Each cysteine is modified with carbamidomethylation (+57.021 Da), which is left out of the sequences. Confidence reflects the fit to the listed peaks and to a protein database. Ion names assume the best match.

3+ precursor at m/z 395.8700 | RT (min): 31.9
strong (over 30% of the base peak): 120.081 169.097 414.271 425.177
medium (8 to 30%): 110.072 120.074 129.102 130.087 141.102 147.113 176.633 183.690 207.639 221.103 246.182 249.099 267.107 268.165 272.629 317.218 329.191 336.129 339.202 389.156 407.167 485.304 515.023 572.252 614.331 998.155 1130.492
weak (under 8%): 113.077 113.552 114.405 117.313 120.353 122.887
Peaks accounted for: 147.113 = y1, 246.182 = y2, 317.218 = y3, 414.271 = y4, 207.639 = y4²⁺, 485.304 = y5, 267.107 = b2, 425.177 = b4, 129.102 = y1-H2O, 130.087 = y1-NH3, 249.099 = b2-H2O, 336.129 = b3-H2O, 407.167 = b4-H2O, 141.102 = internal-AP-CO, 169.097 = internal-AP, 268.165 = internal-PAV, 339.202 = internal-APAV, 110.072 = H immonium, 120.081 = F immonium
Candidate peptides:
* EHSAFQ(+0.98)APAVK - 45%
* EHSAFQAPAVK picked at isotope +1 - 45%
Either deamidation, or the instrument picked a heavier isotope.
Taxon: Homo sapiens; Observed mass: 1184.588 Da

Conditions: organism=Homo sapiens. For digestion, trypsin was used. Fragmentation method: HCD.